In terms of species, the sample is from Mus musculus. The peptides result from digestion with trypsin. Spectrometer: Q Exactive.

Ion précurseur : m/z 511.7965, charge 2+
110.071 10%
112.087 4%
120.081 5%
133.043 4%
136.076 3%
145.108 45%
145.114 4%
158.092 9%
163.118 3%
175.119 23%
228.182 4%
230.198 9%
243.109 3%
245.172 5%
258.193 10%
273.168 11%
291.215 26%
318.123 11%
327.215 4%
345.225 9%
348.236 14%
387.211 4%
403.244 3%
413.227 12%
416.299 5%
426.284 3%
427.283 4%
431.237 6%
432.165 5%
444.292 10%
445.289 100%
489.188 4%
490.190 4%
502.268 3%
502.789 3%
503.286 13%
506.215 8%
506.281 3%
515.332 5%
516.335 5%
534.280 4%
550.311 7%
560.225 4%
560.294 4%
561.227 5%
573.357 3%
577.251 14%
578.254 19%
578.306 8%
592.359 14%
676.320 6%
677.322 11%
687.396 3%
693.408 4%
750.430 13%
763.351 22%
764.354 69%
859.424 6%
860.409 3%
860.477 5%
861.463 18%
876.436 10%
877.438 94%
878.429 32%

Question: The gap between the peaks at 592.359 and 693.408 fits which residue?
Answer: The difference is 101.049, which corresponds to threonine (T), residue mass 101.048.

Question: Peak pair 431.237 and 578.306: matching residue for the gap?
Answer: It works out to 147.069, which fits phenylalanine (F) (residue mass 147.068).

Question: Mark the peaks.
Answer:
y1: 291.22
y2: 348.24
y3: 445.29
y4: 592.36
y5: 693.41
y6: 750.43
b1: 273.17
b3: 431.24
b4: 578.31
b3-H2O: 413.23
b4-H2O: 560.29
a1: 245.17
a3: 403.24
a4: 550.31
prec-H2O++: 502.79
prec-NH3++: 503.29
immonium F: 120.08
tag ion: 145.11

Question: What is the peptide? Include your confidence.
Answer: (+144.10)-QGTFPGK(+144.10)
P(correct): 0.99

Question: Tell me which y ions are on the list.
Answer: y1, y2, y3, y4, y5 and y6.